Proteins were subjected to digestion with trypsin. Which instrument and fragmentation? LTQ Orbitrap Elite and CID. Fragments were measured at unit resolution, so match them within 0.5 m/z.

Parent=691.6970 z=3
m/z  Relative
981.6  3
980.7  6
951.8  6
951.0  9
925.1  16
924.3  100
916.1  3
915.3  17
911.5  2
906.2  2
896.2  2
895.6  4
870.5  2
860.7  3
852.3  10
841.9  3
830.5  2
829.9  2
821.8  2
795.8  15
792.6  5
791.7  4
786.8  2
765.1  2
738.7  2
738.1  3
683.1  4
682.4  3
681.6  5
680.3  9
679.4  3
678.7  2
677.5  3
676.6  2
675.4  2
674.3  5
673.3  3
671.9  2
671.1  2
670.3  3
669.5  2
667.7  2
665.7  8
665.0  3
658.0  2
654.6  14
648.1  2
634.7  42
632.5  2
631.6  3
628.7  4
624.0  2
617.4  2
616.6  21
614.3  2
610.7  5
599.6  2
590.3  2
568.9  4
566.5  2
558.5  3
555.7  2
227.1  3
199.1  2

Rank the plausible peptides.
1. LLGSIDIDHTQYKFGHTK, probability 0.99

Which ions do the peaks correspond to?
924.3 [y(16)²⁺]; 616.6 [y(16)³⁺]; 915.3 [y(16)-H2O²⁺ or y(16)-NH3²⁺]; 795.8 [y(13)²⁺]; 852.3 [y(14)²⁺]; 980.7 [y(17)²⁺]; 681.6 [y(11)²⁺]; 895.6 [y(15)²⁺]; 738.1 [y(12)²⁺]; 227.1 [b(2)]; 199.1 [a(2)]; 624.0 [y(10)²⁺]

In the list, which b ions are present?
b2.

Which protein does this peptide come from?
Myosin-2 (Myh2, G3UW82), residues 752 to 769; number of other genes with the same peptide: 3.

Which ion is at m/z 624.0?
That peak, m/z 624.0, is y(10)²⁺: the last 10 residues (HTQYKFGHTK), charge 2+.